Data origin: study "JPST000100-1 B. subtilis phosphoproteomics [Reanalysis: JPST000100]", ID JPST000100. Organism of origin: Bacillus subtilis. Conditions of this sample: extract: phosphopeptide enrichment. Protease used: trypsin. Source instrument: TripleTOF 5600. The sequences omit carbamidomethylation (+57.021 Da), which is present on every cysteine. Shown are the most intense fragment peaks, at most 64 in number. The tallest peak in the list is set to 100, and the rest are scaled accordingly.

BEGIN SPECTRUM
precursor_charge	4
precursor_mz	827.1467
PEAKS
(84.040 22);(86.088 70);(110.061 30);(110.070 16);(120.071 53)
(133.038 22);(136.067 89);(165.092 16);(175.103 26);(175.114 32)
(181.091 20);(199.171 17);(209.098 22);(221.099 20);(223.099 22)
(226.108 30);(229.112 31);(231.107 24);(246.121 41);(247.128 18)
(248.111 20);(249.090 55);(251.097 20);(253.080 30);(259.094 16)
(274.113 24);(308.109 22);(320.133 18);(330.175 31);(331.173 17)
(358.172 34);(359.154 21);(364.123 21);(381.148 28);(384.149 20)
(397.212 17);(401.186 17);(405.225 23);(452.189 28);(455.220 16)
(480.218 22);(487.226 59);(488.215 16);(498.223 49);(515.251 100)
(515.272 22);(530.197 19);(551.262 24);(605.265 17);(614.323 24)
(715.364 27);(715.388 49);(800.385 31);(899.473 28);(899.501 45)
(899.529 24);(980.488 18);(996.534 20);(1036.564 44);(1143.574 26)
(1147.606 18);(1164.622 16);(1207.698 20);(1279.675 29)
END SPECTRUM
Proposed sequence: (-17.03)-QFVELQHDYNSYFCIVDQHAITVPQDR [strong]
Chemical formula: C148H213N39O46S; Monoisotopic mass: 3304.5248 Da; Bonds covered: 8 of 26; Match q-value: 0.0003; Protein: Tryptophan--tRNA ligase (trpS, P21656); Residues whose order the peaks leave open: Q1-V3, L5-D17, A20-I21, P24-R27
Peak assignments:
- 110.07: imm(H)
- 330.18: a3
- 358.17: b3
- 401.19: y3-NH3
- 452.19: int. DQHA
- 480.22: int. VDQH
- 487.23: b4
- 488.22: int. CIVD
- 498.22: y4-NH3
- 515.25: y4
- 530.20: int. HDYN
- 614.32: y5
- 715.36: y6
- 899.50: y8
- 1036.56: y9
- 1147.61: y10-NH3
- 1164.62: y10